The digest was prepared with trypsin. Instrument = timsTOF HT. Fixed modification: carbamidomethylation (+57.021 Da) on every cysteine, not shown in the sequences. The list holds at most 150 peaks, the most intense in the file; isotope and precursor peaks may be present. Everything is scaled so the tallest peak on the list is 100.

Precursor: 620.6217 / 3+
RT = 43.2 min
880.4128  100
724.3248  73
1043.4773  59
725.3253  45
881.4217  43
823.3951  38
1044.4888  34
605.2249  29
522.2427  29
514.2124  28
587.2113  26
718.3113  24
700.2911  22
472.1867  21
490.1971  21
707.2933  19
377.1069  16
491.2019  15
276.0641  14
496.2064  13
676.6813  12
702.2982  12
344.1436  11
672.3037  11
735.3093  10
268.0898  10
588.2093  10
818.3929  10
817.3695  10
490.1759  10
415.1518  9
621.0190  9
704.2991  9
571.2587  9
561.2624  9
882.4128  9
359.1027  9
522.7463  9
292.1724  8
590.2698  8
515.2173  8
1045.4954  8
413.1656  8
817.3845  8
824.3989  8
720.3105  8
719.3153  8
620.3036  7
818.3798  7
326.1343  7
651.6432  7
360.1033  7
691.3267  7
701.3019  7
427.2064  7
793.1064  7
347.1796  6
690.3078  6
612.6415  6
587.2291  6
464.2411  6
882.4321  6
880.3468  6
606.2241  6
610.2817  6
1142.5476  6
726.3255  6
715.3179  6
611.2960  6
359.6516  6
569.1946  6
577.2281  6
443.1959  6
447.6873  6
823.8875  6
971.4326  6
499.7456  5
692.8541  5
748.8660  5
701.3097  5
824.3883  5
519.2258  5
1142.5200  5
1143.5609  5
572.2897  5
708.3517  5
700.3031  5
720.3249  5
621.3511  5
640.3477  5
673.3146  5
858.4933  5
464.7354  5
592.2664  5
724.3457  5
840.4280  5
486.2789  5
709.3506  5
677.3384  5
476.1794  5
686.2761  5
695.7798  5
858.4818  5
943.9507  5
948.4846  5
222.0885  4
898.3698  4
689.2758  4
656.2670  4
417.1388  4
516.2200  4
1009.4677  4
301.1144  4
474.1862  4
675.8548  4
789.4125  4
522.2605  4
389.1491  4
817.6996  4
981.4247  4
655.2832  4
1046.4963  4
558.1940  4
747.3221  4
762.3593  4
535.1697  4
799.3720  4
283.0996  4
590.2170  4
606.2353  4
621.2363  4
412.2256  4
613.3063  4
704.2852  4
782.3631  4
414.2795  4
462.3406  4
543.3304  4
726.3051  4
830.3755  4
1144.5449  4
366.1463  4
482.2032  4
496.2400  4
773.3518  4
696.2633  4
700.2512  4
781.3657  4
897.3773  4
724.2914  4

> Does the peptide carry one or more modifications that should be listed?
Nope.

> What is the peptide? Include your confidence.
{"DIDCTIVYGVNNDAYK": "99%"}

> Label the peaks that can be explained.
496.2400 is y4 | 610.2817 is y5 | 724.3248 is y6 | 823.3951 is y7 | 880.4128 is y8 | 1043.4773 is y9 | 522.2427 is y9++ | 1142.5476 is y10 | 344.1436 is b3 | 605.2249 is b5 | 718.3113 is b6 | 817.3695 is b7 | 592.2664 is y5-H2O | 707.2933 is y6-NH3 | 326.1343 is b3-H2O | 587.2113 is b5-H2O | 700.2911 is b6-H2O | 799.3720 is b7-H2O | 577.2281 is a5 | 690.3078 is a6 | 276.0641 is int. DC | 301.1144 is int. NDA | 389.1491 is int. IDC | 490.1971 is int. IDCT | 522.7463 is y9++ isotope | 588.2093 is b5-H2O isotope | 606.2241 is b5 isotope | 719.3153 is b6 isotope | 720.3249 is b6 2nd isotope | 725.3253 is y6 isotope | 726.3255 is y6 2nd isotope | 818.3798 is b7 isotope | 824.3989 is y7 isotope | 881.4217 is y8 isotope | 882.4321 is y8 2nd isotope | 1044.4888 is y9 isotope | 1045.4954 is y9 2nd isotope | 1046.4963 is y9 3rd isotope | 1143.5609 is y10 isotope

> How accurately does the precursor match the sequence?
Taking 620.6209 as the calculated m/z, the error equals +1.4 ppm.

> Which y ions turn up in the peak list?
y4, y5, y6, y7, y8, y9 and y10.

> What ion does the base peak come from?
The peak at m/z 880.4128 is assigned to y8, which represents the last 8 residues (GVNNDAYK), charge 1+.

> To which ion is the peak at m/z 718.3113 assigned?
What appears at m/z 718.3113 is b6, namely the first 6 residues (DIDCTI), charge 1+.